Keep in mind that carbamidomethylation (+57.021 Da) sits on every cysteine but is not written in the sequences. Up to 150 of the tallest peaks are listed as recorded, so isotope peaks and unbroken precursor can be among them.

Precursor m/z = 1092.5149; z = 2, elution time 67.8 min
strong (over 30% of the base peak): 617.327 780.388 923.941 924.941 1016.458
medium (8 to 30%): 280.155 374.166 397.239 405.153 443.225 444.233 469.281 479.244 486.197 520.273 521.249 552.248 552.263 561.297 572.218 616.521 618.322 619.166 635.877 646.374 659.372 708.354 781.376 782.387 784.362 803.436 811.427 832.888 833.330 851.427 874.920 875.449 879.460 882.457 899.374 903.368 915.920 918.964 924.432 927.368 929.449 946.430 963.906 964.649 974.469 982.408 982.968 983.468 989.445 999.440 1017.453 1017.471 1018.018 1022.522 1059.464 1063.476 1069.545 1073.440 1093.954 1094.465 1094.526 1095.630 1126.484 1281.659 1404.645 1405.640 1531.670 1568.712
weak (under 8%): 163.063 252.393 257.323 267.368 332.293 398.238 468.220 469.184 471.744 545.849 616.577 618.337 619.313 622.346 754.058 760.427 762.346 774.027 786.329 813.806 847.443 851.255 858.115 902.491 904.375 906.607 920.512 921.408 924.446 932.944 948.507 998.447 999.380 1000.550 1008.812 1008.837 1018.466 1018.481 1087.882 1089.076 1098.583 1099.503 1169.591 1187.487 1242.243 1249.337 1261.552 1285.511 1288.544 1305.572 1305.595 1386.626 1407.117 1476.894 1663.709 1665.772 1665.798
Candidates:
1. TNSAENNTAITSTVYPSLVAM	0.90
PTMs: none | Elemental formula: C92H150N24O35S | Precursor mass error: -12.1 ppm | Explained intensity: 30% | Cleavages seen: 7 of 20 | Neutral mass: 2183.015 Da | Order not fixed by the main ion series: T1-A4, E5-A9, T11-T13, S17-M21
Assignments: 374.166 b4, 397.239 int(PSLV), 520.273 y5, 617.327 y6, 780.388 y7, 879.460 y8, 903.368 b9, 904.375 b9 M+1, 998.447 b10-18, 999.440 b10-17, 1016.458 b10, 1017.453 b10 M+1, 1099.503 b11-18, 1187.487 b12-17, 1281.659 y12, 1288.544 b13-17, 1305.595 b13, 1386.626 b14-18, 1404.645 b14, 1405.640 b14 M+1

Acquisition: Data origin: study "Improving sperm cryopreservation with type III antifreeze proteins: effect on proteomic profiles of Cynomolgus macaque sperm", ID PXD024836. Conditions of this sample: organism: Macaca fascicularis; material: sperm. Digestion enzyme: trypsin. The instrument in this experiment was timsTOF Pro.